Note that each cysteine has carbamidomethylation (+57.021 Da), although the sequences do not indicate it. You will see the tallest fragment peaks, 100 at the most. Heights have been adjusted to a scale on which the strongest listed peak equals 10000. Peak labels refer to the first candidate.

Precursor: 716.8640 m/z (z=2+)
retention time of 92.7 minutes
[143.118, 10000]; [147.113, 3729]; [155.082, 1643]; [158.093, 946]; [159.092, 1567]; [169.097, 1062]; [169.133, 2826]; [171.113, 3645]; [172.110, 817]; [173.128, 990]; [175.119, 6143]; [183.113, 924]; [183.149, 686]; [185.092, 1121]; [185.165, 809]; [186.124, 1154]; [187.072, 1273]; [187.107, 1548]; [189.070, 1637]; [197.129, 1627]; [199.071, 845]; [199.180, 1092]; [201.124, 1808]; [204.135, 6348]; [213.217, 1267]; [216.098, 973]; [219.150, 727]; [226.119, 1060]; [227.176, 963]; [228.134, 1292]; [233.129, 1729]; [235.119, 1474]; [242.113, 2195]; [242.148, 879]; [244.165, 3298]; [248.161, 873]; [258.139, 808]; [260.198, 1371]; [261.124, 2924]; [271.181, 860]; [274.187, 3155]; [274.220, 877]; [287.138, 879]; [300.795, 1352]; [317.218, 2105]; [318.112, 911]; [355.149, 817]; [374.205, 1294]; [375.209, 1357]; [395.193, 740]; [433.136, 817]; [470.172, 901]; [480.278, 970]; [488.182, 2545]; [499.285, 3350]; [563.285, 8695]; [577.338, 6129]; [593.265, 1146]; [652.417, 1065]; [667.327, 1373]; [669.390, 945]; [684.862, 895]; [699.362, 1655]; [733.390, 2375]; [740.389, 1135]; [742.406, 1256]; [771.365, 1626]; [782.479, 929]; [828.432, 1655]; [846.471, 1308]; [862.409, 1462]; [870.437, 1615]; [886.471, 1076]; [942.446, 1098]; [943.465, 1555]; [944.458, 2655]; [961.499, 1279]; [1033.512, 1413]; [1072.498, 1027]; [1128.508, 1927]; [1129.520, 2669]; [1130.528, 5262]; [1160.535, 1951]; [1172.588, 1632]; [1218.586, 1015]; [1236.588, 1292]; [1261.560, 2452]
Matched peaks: 147.113 y1, 248.161 y2, 395.193 y3, 563.285 y5, 733.390 y7, 846.471 y8, 961.499 y9, 1236.588 y12, 667.327 y13 2+, 197.129 b2, 870.437 b9, 499.285 y5-CH4SO, 669.390 y7-CH4SO, 782.479 y8-CH4SO, 944.458 y9-NH3, 1172.588 y12-CH4SO, 1218.586 y12-H2O, 169.133 a2, 684.862 precursor-CH4SO 2+
Leading candidate: VPGSMDLGIPAM(+15.99)TK
Match confidence: 99%
Precursor error: +2.3 ppm
Matched intensity: 24%
Bonds covered: 9 of 13
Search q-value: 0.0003
Protein: Similar to phospholipase A2, group XIIB, isoform CRA_c (Pla2g12b, A6K3U7)
Protein positions: 97-110
Organism: Rattus norvegicus
Residues the ladder does not order: G3-M5, G8-I9, P10-A11

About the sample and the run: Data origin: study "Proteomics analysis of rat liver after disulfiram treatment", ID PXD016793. Sampled organism(s): Rattus norvegicus. Liver homogenized in sodium deoxycholate buffer, reduced/alkylated (TCEP, chloroacetamide), trypsin digested, SDB-RPS StageTip cleanup; nanoLC C18 120 min gradient, Q Exactive HF-X DDA top20 HCD positive mode; MaxQuant LFQ. Sample conditions: strain: Sprague-Dawley; material: liver; treatment: disulfiram; dose: 100 mg/kg body weight; medium: standard diet; time: 12 weeks. Digest: trypsin. The spectra were recorded with HCD fragmentation.